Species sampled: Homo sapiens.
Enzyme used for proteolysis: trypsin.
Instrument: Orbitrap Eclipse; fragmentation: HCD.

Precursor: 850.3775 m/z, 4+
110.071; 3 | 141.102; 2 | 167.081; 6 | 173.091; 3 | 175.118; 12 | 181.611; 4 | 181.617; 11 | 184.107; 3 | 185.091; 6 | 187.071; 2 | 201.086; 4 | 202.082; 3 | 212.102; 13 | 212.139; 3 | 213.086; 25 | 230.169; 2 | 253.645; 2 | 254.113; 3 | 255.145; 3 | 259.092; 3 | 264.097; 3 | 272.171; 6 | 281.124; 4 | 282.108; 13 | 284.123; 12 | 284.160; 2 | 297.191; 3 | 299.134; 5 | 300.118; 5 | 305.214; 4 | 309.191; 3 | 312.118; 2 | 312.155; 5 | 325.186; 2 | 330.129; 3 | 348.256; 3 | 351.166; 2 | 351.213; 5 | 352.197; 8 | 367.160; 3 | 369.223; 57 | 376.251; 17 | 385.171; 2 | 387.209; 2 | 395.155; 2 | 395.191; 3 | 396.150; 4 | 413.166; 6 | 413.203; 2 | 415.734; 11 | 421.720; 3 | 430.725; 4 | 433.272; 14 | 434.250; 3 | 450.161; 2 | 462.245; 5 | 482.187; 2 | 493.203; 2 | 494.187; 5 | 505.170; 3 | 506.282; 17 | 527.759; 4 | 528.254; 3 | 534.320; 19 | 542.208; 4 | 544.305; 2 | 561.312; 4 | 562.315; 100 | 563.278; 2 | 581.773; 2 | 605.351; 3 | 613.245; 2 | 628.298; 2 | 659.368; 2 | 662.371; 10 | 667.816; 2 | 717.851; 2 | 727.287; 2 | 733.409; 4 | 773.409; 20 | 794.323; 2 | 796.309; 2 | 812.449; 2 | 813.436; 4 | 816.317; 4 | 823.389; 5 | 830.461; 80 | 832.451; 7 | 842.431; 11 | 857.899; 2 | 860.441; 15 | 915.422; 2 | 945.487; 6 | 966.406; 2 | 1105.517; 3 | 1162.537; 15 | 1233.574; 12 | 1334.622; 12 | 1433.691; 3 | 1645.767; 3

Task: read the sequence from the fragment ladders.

The uncharged mass of the precursor at m/z 850.3775 (4+) is 3397.481 Da.

y series, read from the C-terminus, beginning at water plus a proton (19.018):
y1 175.118: +156.100 = R
y2 272.171: +97.053 = P
y3 369.223: +97.052 = P
y4 506.282: +137.059 = H
y5 605.351: +99.069 = V
y6 662.371: +57.020 = G
y7 733.409: +71.038 = A
y8 830.461: +97.052 = P
y9 945.487: +115.026 = D
y10 1105.517: +160.030 = C(+57.02)
y11 1162.537: +57.020 = G
y12 1233.574: +71.037 = A
y13 1334.622: +101.048 = T
y14 1433.691: +99.069 = V
y16 1645.767: +212.076 = possibly D + P (order not shown)
From the last y ion up to MH+: 1752.72 = an unread stretch

b ions: N-terminus first, starting mass one proton (1.007):
b1 376.251: +375.244 = A with the terminal +304.21
b2 433.272: +57.021 = G
b3 562.315: +129.043 = E
b4 659.368: +97.053 = P
b5 773.409: +114.041 = N
b6 860.441: +87.032 = S

From b 860.441, y 1645.767 and the neutral mass: 893.29 = an unread stretch

So far the sequence reads [TMTpro]-AGEPNS[893.29 Da][212.076 Da]VTAGC[Carbamidomethyl]DPAGVHPPR, with masses in place of the unread parts.

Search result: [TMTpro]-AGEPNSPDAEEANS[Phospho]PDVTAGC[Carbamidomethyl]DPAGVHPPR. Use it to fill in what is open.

PDAEEANS[Phospho] weighs 893.280, for the gap of 893.29.
PD weighs 212.080, for the gap of 212.076.
The peptide's calculated mass is 3397.484 Da.

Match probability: 0.95
Fragment matches:
- 175.118: y1
- 272.171: y2
- 369.223: y3
- 506.282: y4
- 253.645: y4(2+)
- 605.351: y5
- 662.371: y6
- 733.409: y7
- 830.461: y8
- 415.734: y8(2+)
- 945.487: y9
- 1105.517: y10
- 1162.537: y11
- 581.773: y11(2+)
- 1233.574: y12
- 1334.622: y13
- 667.816: y13(2+)
- 1433.691: y14
- 1645.767: y16
- 823.389: y16(2+)
- 376.251: b1
- 433.272: b2
- 562.315: b3
- 659.368: b4
- 773.409: b5
- 860.441: b6
- 255.145: y2-NH3
- 351.213: y3-H2O
- 352.197: y3-NH3
- 813.436: y8-NH3
- 857.899: y17-H3PO4(2+)
- 544.305: b3-H2O
- 842.431: b6-H2O
- 348.256: a1
- 534.320: a3
- 832.451: a6
- 167.081: int(SP-H2O)
- 173.091: int(TA)
- 184.107: int(PN-CO)
- 185.091: int(SP)
- 187.071: int(GE)
- 201.086: int(AE)
- 202.082: int(NS)
- 212.102: int(PN)
- 213.086: int(PD)
- 259.092: int(EE)
- 281.124: int(PNS-H2O)
- 282.108: int(SPD-H2O)
- 284.123: int(GEP)
- 299.134: int(PNS)
- 300.118: int(SPD)
- 312.118: int(AEE-H2O)
- 312.155: int(PDV)
- 325.186: int(PAGV)
- 330.129: int(AEE)
- 413.166: int(PDAE)
- 413.203: int(PDVT)
- 462.245: int(PAGVH)
- 542.208: int(PDAEE)
- 613.245: int(PDAEEA)
- 110.071: immonium H
- 305.214: whole tag